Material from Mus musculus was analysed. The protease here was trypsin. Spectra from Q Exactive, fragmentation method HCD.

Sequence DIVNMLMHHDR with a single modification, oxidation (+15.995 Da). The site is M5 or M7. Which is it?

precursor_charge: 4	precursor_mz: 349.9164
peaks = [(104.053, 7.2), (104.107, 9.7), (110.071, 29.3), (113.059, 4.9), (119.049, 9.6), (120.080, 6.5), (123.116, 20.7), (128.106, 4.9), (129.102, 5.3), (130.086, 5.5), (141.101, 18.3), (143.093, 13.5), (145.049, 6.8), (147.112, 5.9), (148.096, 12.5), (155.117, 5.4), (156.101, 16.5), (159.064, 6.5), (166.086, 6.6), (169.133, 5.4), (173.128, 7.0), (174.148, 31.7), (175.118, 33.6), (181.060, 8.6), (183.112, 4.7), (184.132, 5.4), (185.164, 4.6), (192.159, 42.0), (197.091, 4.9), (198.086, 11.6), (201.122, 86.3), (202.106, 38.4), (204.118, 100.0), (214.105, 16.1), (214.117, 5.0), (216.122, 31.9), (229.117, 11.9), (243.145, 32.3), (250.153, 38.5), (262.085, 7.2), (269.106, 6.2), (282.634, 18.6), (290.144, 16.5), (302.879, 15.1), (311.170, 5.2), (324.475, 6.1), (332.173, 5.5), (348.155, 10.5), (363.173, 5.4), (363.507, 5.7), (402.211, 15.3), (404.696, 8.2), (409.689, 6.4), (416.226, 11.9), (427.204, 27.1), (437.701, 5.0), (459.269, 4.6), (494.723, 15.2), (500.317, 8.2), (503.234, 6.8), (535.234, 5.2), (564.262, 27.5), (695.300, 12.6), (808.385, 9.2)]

Placement on M5 fits y5^2 at 348.155, y5 at 695.300 and y6 at 808.385; placement on M7 does not. The position is M5, as in DIVNM[Oxidation]LMHHDR.

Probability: 99%
Assigned peaks: immonium M (104.053); immonium H (110.071); y1 (175.118); a2 (201.122); y3^2 (214.105); b2 (229.117); y4^2 (282.634); y2 (290.144); y5^2 (348.155); y6^2 (404.696); y3 (427.204); y8-CH4SO^2 (503.234); y8^2 (535.234); y4 (564.262); y5 (695.300); y6 (808.385)